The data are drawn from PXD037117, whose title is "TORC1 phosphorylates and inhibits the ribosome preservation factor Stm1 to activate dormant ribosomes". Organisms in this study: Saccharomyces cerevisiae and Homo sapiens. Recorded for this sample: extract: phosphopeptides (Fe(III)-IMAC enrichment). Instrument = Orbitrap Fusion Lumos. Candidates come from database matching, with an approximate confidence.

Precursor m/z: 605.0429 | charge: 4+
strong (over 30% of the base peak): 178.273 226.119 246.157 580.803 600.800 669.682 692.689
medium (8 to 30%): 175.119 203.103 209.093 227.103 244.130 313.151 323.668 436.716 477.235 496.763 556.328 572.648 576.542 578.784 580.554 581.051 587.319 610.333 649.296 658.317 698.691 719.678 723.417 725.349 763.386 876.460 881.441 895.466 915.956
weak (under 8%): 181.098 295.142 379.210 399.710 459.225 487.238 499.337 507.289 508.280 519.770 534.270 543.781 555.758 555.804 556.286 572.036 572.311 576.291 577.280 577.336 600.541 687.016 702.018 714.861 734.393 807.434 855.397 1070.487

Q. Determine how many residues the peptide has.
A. Length: 20 residues.

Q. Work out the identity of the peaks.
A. y1 +R 175.119; y2 +A 246.157; y3²⁺ +D 181.098; y5²⁺ +ER 323.668; y7²⁺ +PE 436.716; y8²⁺ +T 487.238; y9²⁺ +L 543.781; y10²⁺ +N 600.800; y11²⁺ +D 658.317; y12²⁺ +I 714.861; y13²⁺ +P 763.386; y17³⁺ 669.682; y18³⁺ +S(+79.97) 725.349; y19⁴⁺ +K 576.291; b2 +DK 244.130; y7-NH3 855.397; b2-H2O 226.119; b2-NH3 227.103; b3-H3PO4 313.151; p-H3PO4⁴⁺ 580.554; p-H2O⁴⁺ 600.541; y19⁴⁺+i 576.542; p-H3PO4⁴⁺+i 580.803; p-H3PO4⁴⁺+2i 581.051

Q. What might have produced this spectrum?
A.
1. DKS(+79.97)PVREPIDNLTPEERDAR, near certain